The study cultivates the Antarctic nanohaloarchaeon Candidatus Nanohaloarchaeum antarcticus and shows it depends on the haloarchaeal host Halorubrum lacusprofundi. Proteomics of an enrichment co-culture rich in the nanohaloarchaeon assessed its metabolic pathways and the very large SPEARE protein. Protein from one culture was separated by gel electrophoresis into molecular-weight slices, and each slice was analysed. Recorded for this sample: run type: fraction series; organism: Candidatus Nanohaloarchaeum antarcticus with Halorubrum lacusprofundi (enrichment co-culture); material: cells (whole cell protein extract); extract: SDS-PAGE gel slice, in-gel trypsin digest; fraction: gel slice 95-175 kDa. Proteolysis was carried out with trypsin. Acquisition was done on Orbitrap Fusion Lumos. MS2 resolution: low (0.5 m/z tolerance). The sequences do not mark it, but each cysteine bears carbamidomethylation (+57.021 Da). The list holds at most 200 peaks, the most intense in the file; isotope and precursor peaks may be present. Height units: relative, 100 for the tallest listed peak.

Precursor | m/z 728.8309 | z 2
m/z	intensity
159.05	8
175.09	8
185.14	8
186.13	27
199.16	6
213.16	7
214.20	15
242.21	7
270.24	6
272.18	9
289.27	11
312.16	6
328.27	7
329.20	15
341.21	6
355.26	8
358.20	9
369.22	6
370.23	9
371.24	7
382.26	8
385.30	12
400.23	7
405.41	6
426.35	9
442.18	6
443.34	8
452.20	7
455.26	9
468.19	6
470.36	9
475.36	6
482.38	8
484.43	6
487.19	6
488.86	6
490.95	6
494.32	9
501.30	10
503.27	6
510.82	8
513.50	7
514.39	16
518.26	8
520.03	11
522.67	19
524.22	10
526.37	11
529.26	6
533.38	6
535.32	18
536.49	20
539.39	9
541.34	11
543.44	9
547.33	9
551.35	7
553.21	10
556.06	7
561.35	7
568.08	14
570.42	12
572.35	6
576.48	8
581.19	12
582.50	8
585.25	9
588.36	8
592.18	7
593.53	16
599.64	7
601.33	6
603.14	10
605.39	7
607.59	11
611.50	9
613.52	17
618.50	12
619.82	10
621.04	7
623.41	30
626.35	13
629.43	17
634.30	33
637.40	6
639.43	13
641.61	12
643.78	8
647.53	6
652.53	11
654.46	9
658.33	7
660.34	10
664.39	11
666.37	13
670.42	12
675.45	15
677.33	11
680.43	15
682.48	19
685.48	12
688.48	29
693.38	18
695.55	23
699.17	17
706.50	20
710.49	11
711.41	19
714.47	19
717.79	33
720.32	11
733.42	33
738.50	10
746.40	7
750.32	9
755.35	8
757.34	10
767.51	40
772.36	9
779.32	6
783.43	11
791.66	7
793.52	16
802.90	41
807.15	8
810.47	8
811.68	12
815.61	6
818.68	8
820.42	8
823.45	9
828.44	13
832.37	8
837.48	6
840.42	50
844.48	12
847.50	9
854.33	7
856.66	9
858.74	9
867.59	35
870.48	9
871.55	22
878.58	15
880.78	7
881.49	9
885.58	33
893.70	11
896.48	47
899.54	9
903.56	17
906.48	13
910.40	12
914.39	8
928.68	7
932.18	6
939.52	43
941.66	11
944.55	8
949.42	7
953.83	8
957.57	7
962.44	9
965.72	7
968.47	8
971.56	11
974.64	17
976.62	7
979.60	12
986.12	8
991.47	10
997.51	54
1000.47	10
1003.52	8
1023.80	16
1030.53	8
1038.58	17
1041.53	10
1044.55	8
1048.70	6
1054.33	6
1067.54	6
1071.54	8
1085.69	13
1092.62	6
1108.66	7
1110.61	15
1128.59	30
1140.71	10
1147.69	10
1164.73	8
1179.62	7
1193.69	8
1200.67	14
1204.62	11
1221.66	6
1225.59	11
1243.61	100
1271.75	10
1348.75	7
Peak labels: y1 (175.09) | y2 (289.27) | y4 (535.32) | y5 (634.30) | y6 (733.42) | y7 (896.48) | y8 (997.51) | y9 (1128.59) | y10 (1243.61) | b2 (214.20) | b3 (329.20) | b5 (561.35) | b7 (823.45) | y2-NH3 (272.18) | y4-NH3 (518.26) | y10-H2O (1225.59) | b3-NH3 (312.16) | b4-H2O (442.18) | a2 (186.13) | a5 (533.38)
Possible sequences:
1. NVDMTYVVMDNR | almost certain
Mods: none
Intensity explained: 18%
Bonds covered: 9 of 11
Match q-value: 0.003
Measured neutral mass: 1455.647 Da